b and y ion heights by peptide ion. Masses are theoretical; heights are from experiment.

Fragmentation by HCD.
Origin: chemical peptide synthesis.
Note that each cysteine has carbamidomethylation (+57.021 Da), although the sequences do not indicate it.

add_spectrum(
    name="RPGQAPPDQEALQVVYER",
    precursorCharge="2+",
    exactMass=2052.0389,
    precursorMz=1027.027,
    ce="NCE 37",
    peaks={175.119: (59, "y1"), 254.161: (21, "b2"), 304.162: (8, "y2"), 311.183: (5, "b3"), 439.241: (10, "b4"), 467.225: (9, "y3"), 474.238: (2, "b9^2"), 510.278: (30, "b5"), 538.760: (21, "b10^2"), 566.293: (11, "y4"), 574.278: (37, "b11^2"), 630.820: (20, "b12^2"), 665.362: (5, "y5"), 694.849: (16, "b13^2"), 744.384: (10, "b14^2"), 772.391: (17, "y13^2"), 793.420: (2, "y6"), 819.411: (100, "b8"), 906.504: (2, "y7"), 947.469: (3, "b9"), 977.541: (20, "y8"), 1076.512: (15, "b10"), 1106.584: (3, "y9"), 1147.549: (18, "b11"), 1234.643: (73, "y10"), 1260.633: (15, "b12"), 1388.692: (7, "b13"), 1446.722: (6, "y12"), 1487.760: (7, "b14"), 1543.775: (23, "y13"), 1586.828: (3, "b15"), 1614.812: (3, "y14"), 1799.892: (5, "y16"), 1878.934: (3, "b17"), 1896.945: (2, "y17")}
)

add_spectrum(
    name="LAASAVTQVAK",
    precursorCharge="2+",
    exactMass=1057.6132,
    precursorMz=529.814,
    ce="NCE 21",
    peaks={147.113: (17, "y1"), 185.128: (100, "b2"), 218.150: (9, "y2"), 256.166: (36, "b3"), 317.218: (5, "y3"), 343.198: (16, "b4"), 414.235: (18, "b5"), 437.753: (29, "y9^2"), 445.277: (8, "y4"), 513.303: (11, "b6"), 546.325: (36, "y5"), 645.393: (45, "y6"), 716.430: (34, "y7"), 803.462: (54, "y8"), 841.478: (5, "b9"), 874.499: (96, "y9"), 945.536: (16, "y10")}
)

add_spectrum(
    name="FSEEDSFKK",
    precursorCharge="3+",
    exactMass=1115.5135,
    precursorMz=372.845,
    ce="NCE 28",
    peaks={147.113: (43, "y1"), 255.158: (15, "y4^2"), 275.208: (21, "y2"), 312.671: (6, "y5^2"), 422.276: (14, "y3"), 441.714: (17, "y7^2"), 485.230: (100, "y8^2"), 509.308: (21, "y4"), 624.335: (35, "y5"), 753.378: (75, "y6"), 882.420: (6, "y7")}
)

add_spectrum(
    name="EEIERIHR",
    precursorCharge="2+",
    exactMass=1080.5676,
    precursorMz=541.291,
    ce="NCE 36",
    peaks={175.119: (100, "y1"), 259.092: (28, "b2"), 291.185: (27, "y4^2"), 312.178: (18, "y2"), 355.706: (3, "y5^2"), 372.177: (1, "b3"), 412.248: (39, "y6^2"), 425.262: (19, "y3"), 454.235: (4, "b7^2"), 476.770: (21, "y7^2"), 657.320: (19, "b5"), 770.404: (13, "b6"), 823.490: (1, "y6"), 907.463: (42, "b7")}
)

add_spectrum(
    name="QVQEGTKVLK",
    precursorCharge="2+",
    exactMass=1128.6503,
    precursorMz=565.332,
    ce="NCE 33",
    peaks={147.113: (89, "y1"), 228.134: (48, "b2"), 260.197: (59, "y2"), 356.193: (10, "b3"), 359.265: (26, "y3"), 451.769: (14, "y8^2"), 487.360: (16, "y4"), 492.280: (9, "b9^2"), 501.303: (17, "y9^2"), 588.408: (11, "y5"), 645.429: (97, "y6"), 774.472: (89, "y7"), 902.531: (100, "y8"), 983.552: (8, "b9"), 1001.599: (18, "y9")}
)

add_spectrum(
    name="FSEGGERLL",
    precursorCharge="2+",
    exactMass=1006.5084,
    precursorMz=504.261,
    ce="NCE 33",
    peaks={132.102: (11, "y1"), 235.108: (24, "b2"), 245.186: (3, "y2"), 401.287: (10, "y3"), 530.330: (4, "y4"), 587.351: (16, "y5"), 644.373: (99, "y6"), 763.337: (5, "b7"), 773.415: (100, "y7"), 860.447: (87, "y8"), 876.421: (2, "b8")}
)

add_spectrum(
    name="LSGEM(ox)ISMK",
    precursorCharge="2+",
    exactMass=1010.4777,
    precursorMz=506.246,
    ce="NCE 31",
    peaks={147.113: (13, "y1"), 201.123: (31, "b2"), 278.153: (5, "y2"), 365.185: (24, "y3"), 377.677: (1, "y6^2"), 406.188: (2, "y7^2"), 449.704: (11, "y8^2"), 478.269: (8, "y4"), 534.223: (6, "b5"), 625.305: (14, "y5"), 754.347: (8, "y6"), 811.369: (76, "y7"), 898.401: (100, "y8")}
)

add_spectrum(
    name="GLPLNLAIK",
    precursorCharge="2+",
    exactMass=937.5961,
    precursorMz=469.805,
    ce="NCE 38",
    peaks={147.113: (100, "y1"), 171.113: (54, "b2"), 260.197: (50, "y2"), 331.234: (36, "y3"), 384.753: (81, "y7^2"), 444.318: (23, "y4"), 558.361: (77, "y5"), 671.445: (95, "y6"), 768.498: (51, "y7")}
)

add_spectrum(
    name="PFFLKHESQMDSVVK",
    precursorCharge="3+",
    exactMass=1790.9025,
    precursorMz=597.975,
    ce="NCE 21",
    peaks={147.113: (9, "y1"), 245.128: (20, "b2"), 385.721: (2, "b6^2"), 392.197: (4, "b3"), 432.282: (4, "y4"), 450.242: (8, "b7^2"), 493.758: (4, "b8^2"), 547.309: (3, "y5"), 557.788: (7, "b9^2"), 580.274: (19, "y10^2"), 644.322: (10, "y11^2"), 678.349: (4, "y6"), 700.864: (17, "y12^2"), 773.872: (12, "b13^2"), 774.398: (100, "y13^2"), 823.406: (17, "b14^2"), 847.932: (26, "y14^2"), 893.440: (8, "y8"), 1022.482: (2, "y9")}
)

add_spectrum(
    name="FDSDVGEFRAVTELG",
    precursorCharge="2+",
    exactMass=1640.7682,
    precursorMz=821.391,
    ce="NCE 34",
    peaks={189.123: (30, "y2"), 263.103: (72, "b2"), 318.166: (3, "y3"), 350.135: (14, "b3"), 419.214: (2, "y4"), 465.162: (40, "b4"), 527.235: (4, "b9^2"), 562.754: (3, "b10^2"), 564.230: (5, "b5"), 589.314: (4, "y11^2"), 727.333: (2, "b13^2"), 745.420: (10, "y7"), 892.489: (30, "y8"), 1021.531: (11, "y9"), 1053.464: (9, "b9"), 1078.553: (100, "y10"), 1124.501: (9, "b10"), 1177.621: (30, "y11"), 1223.569: (16, "b11"), 1292.648: (10, "y12"), 1324.617: (7, "b12"), 1379.680: (21, "y13"), 1453.659: (24, "b13"), 1494.707: (6, "y14")}
)

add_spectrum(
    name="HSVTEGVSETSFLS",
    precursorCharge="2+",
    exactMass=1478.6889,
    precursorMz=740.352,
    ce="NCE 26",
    peaks={106.050: (3, "y1"), 110.071: (7, "imm(H)"), 219.134: (63, "y2"), 225.098: (10, "b2"), 324.167: (5, "b3"), 355.677: (12, "b7^2"), 366.202: (10, "y3"), 399.193: (11, "b8^2"), 453.234: (8, "y4"), 463.714: (11, "b9^2"), 514.238: (53, "b10^2"), 554.257: (21, "b5"), 557.754: (8, "b11^2"), 611.278: (9, "b6"), 683.325: (5, "y6"), 710.347: (90, "b7"), 770.357: (10, "y7"), 797.379: (19, "b8"), 926.421: (38, "b9"), 1027.469: (26, "b10"), 1114.501: (56, "b11"), 1261.570: (100, "b12")}
)

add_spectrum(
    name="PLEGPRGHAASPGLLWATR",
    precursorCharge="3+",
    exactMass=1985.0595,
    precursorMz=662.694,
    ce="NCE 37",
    peaks={175.119: (100, "y1"), 211.144: (26, "b2"), 347.204: (10, "y3"), 422.725: (24, "b8^2"), 458.243: (24, "b9^2"), 493.762: (18, "b10^2"), 533.283: (29, "y4"), 614.315: (11, "b13^2"), 646.367: (24, "y5"), 816.473: (41, "y7"), 823.947: (30, "y16^2"), 844.442: (20, "b8"), 888.469: (41, "y17^2"), 913.525: (76, "y8"), 915.480: (13, "b9"), 945.011: (58, "y18^2"), 1000.557: (37, "y9"), 1071.595: (15, "y10"), 1073.549: (15, "b11")}
)

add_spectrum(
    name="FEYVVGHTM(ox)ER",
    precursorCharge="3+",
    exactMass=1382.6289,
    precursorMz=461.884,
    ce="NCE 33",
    peaks={175.119: (38, "y1"), 277.118: (74, "b2"), 304.162: (8, "y2"), 345.155: (34, "y5^2"), 373.666: (57, "y6^2"), 423.200: (100, "y7^2"), 440.182: (4, "b3"), 451.197: (8, "y3"), 472.735: (45, "y8^2"), 552.245: (36, "y4"), 554.266: (54, "y9^2"), 618.788: (15, "y10^2"), 689.304: (16, "y5"), 746.325: (64, "y6"), 845.393: (47, "y7"), 944.462: (7, "y8")}
)

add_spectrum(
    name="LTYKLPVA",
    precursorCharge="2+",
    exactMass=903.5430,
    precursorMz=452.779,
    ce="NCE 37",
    peaks={189.123: (15, "y2"), 215.139: (38, "b2"), 286.176: (100, "y3"), 358.721: (3, "b6^2"), 378.202: (3, "b3"), 399.260: (28, "y4"), 506.297: (89, "b4"), 527.355: (9, "y5"), 619.381: (48, "b5"), 690.419: (6, "y6"), 716.434: (9, "b6"), 791.466: (1, "y7"), 815.503: (1, "b7")}
)